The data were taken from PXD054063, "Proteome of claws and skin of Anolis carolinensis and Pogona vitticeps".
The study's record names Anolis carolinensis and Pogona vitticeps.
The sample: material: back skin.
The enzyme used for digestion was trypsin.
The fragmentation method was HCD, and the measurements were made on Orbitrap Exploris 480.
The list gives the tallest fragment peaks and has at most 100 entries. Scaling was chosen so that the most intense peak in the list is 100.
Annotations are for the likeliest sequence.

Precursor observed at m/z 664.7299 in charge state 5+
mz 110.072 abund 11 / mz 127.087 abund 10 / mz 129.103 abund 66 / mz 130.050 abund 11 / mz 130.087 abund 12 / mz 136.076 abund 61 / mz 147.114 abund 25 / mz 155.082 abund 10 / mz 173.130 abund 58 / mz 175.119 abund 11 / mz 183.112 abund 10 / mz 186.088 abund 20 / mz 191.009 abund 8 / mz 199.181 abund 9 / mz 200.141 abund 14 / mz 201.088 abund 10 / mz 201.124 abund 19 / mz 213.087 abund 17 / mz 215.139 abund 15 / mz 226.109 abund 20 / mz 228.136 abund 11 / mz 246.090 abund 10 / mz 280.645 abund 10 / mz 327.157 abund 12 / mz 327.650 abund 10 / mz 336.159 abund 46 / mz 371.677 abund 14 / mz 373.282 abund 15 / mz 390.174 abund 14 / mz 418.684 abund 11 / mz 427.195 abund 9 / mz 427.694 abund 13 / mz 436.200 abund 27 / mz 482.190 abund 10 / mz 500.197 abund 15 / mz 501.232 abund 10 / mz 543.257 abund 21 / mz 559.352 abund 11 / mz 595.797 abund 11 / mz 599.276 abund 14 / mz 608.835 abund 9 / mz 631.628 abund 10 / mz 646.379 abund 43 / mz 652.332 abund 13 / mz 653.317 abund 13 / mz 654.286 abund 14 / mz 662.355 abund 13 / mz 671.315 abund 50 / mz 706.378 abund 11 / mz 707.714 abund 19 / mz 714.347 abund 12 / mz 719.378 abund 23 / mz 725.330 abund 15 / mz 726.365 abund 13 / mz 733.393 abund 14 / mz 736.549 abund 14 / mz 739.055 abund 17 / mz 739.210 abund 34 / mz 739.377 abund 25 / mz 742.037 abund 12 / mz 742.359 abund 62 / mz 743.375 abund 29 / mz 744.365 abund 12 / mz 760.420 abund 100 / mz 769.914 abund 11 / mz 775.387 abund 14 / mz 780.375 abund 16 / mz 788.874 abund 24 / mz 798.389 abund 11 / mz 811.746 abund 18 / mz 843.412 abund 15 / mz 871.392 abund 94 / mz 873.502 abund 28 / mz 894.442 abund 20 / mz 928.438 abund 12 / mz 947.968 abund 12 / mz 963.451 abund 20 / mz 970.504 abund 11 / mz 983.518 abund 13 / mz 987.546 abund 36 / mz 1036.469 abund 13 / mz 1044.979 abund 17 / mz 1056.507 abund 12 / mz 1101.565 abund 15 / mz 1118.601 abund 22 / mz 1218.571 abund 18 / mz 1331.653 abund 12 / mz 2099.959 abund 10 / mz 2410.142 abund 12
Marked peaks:
129.103 y(1)-H2O
130.087 y(1)-NH3
136.076 immonium Y
147.114 y(1)
200.141 internal KA
201.088 internal AE
213.087 internal PD
228.136 internal NL
246.090 internal MN
327.157 b(5)-H2O 2+
327.650 b(5)-NH3 2+
336.159 b(5) 2+
371.677 b(6) 2+
373.282 y(3)
427.195 b(7)-H2O 2+
436.200 b(7) 2+
500.197 internal PDGTE
543.257 b(4)
559.352 y(5)
646.379 y(6)
654.286 b(5)-NH3
671.315 b(5)
725.330 b(6)-NH3
733.393 y(13) 2+
742.359 b(6)
760.420 y(7)
871.392 b(7)
873.502 y(8)
963.451 b(18) 2+
970.504 y(9)-NH3
987.546 y(9)
1036.469 b(19)-NH3 2+
1044.979 b(19) 2+
1101.565 y(10)-NH3
1118.601 y(10)
Proposed peptide: QREEQAEPDGTEVADKAAYLMNLNSADLLK (prob. 99%)
PTMs: none
Elemental formula: C140H227N39O52S
Calculated monoisotopic mass: 3318.6038 Da
Intensity explained: 54%
Bonds covered: 15 of 29
Observed mass: 3318.613 Da
Residues whose order the peaks leave open: Q1-E4, P8-A17, A26-D27